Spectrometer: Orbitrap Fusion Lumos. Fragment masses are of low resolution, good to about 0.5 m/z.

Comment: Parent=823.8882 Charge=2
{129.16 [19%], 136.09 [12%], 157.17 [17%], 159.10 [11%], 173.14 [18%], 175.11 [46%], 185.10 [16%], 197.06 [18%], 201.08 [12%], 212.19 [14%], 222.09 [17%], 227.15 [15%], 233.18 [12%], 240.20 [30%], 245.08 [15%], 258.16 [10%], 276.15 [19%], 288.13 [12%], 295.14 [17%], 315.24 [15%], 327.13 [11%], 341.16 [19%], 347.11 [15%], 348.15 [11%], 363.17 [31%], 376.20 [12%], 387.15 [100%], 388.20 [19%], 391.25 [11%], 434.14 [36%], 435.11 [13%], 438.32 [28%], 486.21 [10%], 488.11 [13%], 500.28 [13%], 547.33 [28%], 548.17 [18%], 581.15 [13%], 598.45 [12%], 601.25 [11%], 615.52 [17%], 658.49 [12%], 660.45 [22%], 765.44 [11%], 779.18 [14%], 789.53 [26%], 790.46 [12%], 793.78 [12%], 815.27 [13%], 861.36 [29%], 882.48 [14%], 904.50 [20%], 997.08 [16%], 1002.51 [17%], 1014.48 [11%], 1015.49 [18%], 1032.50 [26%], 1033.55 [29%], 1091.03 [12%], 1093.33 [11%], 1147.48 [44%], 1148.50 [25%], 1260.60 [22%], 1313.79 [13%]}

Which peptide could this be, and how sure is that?
(-17.03)-QQM(+15.99)LDQDELLASTR (0.99)

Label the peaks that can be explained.
157.17 -> y1-18 | 175.11 -> y1 | 212.19 -> a2 | 222.09 -> b2-18 | 240.20 -> b2 | 258.16 -> y2-18 | 276.15 -> y2 | 363.17 -> y3 | 387.15 -> b3 | 388.20 -> b3 iso1 | 434.14 -> y4 | 435.11 -> y4 iso1 | 500.28 -> b4 | 547.33 -> y5 | 660.45 -> y6 | 789.53 -> y7 | 790.46 -> y7 iso1 | 904.50 -> y8 | 1014.48 -> y9-18 | 1015.49 -> y9-17 | 1032.50 -> y9 | 1147.48 -> y10 | 1148.50 -> y10 iso1 | 1260.60 -> y11

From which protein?
Kinesin heavy chain isoform 5C (Kif5c, P28738), residues 446 to 459.

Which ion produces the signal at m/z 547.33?
The signal at m/z 547.33 is annotated y5: the last 5 residues (LASTR), charge 1+.

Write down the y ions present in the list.
y1, y2, y3, y4, y5, y6, y7, y8, y9, y10 and y11.